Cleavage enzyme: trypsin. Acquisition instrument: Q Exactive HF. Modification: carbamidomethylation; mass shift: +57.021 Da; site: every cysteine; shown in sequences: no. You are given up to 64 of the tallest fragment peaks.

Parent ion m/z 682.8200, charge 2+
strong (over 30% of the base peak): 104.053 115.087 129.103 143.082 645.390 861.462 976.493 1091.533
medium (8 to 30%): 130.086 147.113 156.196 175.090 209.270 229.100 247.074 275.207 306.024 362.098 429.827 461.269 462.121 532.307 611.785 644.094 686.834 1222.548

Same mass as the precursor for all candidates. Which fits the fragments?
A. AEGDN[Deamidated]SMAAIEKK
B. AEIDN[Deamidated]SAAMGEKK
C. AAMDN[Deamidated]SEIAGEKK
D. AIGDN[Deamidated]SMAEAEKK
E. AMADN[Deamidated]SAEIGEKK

Answer: C, AAMDN[Deamidated]SEIAGEKK. Count the b and y ions that match: 2 for A, 3 for B, 11 for C, 2 for D and 6 for E.

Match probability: 99%
Interpreted peaks: 104.05 imm M; 1091.53 y10; 129.10 y1-H2O; 861.46 y8; 143.08 b2; 645.39 y6; 976.49 y9; 115.09 a2; 461.27 y4; 1222.55 y11; 275.21 y2; 532.31 y5; 362.10 int MDN[Deamidated]; 247.07 int MD; 611.79 y11²⁺; 147.11 y1; 130.09 y1-NH3